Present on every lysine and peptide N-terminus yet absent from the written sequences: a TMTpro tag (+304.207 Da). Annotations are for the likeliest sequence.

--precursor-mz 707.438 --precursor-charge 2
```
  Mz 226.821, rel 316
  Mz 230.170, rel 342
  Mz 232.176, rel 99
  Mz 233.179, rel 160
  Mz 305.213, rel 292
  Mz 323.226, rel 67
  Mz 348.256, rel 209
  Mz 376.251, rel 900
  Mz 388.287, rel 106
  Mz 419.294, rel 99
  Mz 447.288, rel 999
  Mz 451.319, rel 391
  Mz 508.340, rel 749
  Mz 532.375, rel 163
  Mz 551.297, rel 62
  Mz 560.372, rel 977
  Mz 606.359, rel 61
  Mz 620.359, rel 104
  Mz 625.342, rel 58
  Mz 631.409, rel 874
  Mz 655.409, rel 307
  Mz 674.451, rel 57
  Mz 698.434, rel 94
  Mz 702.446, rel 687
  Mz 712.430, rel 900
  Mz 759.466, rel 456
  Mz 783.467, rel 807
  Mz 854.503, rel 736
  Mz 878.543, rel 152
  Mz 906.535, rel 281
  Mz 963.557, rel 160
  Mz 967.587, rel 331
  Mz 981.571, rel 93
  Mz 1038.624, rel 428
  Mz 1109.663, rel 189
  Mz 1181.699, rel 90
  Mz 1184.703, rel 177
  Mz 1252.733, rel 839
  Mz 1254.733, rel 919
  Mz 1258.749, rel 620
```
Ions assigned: 451.319 [y1+ +K]; 508.340 [y2+ +G]; 655.409 [y3+ +F]; 712.430 [y4+ +G]; 783.467 [y5+ +A]; 854.503 [y6+ +A]; 967.587 [y7+ +L]; 1038.624 [y8+ +A]; 376.251 [b1+ +A]; 447.288 [b2+ +A]; 560.372 [b3+ +L]; 631.409 [b4+ +A]; 702.446 [b5+ +A]; 759.466 [b6+ +G]; 906.535 [b7+ +F]; 963.557 [b8+ +G]; 348.256 [a1+]; 419.294 [a2+]; 532.375 [a3+]; 674.451 [a5+]; 878.543 [a7+]; 698.434 [precursor-H2O++]; 305.213 [cleaved tag]
Hits:
- AALAAGFGK | 99%
Formula: C53[13C]14H110N12[15N]4O16 | Calculated monoisotopic mass: 1412.8637 Da | Explained intensity: 72% | Bonds covered: 8 of 8 | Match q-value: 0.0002 | Protein's organism: Bdellovibrio bacteriovorus | Measured neutral mass: 1412.861 Da | Stretches of unproven order: none

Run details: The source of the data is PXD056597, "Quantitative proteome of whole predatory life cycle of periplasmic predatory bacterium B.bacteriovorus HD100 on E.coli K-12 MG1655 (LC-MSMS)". Sampled organism(s): Bdellovibrio bacteriovorus HD100. Sample details: strain: HD100 and K-12 MG1655; material: cell pellet; genotype: wild type; medium: Ca/HEPES buffer. Digest: trypsin. Spectra were acquired on Orbitrap Fusion Lumos.